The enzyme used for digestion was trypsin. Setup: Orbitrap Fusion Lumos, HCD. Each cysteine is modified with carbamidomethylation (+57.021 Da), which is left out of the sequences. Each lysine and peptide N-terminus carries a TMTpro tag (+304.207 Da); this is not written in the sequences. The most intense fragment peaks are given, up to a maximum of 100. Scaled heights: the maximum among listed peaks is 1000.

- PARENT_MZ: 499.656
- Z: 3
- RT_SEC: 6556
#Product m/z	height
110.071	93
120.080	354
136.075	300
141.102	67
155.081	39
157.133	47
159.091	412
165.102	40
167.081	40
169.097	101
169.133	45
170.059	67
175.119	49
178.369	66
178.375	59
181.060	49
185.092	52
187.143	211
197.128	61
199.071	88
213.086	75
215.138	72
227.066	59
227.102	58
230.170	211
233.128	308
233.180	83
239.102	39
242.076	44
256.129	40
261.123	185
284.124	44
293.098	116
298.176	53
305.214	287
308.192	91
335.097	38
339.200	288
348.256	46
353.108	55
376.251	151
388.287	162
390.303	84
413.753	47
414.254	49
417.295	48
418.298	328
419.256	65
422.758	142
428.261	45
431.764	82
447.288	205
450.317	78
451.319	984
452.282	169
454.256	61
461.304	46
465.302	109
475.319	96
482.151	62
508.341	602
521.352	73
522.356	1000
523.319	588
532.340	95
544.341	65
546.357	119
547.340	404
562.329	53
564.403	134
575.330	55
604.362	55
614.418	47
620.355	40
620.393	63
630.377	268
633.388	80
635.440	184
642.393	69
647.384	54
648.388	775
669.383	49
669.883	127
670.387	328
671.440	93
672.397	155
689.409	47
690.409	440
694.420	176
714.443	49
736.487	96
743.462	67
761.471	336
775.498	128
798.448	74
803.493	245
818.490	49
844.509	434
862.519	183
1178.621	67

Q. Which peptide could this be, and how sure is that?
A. IETLTLAK
How sure: 0.99
Alternative assignments: none

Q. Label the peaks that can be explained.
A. 305.214: intact tag | 390.303: a1 | 418.298: b1 | 451.319: y1 | 522.356: y2 | 547.340: b2 | 620.393: a3 | 630.377: b3-H2O | 635.440: y3 | 648.388: b3 | 736.487: y4 | 743.462: b4-H2O | 761.471: b4 | 844.509: b5-H2O | 862.519: b5

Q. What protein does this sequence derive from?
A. Class A basic helix-loop-helix protein 15 (Bhlha15, Q9QYC3), residues 111 to 118.

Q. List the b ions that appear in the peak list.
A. b1, b2, b3, b4 and b5.

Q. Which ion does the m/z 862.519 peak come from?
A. The ion b5 gives the peak at m/z 862.519; it corresponds to the first 5 residues (IETLT), charge 1+.